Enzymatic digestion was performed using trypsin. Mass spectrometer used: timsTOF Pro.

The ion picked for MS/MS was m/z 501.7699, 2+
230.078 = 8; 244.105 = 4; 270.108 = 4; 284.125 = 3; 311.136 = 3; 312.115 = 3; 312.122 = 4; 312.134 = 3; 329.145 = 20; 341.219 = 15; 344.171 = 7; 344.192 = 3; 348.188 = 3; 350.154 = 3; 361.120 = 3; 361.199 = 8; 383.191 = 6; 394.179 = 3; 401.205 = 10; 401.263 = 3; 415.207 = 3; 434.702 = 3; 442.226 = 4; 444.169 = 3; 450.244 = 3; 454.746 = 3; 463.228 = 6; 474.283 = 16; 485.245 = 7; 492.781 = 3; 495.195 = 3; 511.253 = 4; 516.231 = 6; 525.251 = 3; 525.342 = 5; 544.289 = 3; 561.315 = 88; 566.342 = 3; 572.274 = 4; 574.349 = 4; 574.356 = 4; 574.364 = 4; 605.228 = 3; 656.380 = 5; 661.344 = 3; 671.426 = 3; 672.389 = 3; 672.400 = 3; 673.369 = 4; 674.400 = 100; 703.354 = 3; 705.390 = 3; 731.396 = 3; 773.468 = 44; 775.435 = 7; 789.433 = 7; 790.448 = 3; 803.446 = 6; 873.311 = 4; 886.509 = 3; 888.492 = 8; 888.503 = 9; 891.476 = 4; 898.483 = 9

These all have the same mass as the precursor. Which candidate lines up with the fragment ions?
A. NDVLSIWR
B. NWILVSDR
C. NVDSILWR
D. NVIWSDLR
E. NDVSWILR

Answer: A (NDVLSIWR). Count of matched b and y ions: 9 for A, 1 for B, 6 for C, 2 for D and 5 for E.

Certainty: confident
Marked peaks: 674.400 y5 | 561.315 y4 | 773.468 y6 | 329.145 b3 | 474.283 y3 | 888.492 y7 | 230.078 b2 | 361.199 y2 | 344.171 y2-17 | 312.122 b3-17 | 511.253 b5-18 | 442.226 b4 | 544.289 y4-17 | 311.136 b3-18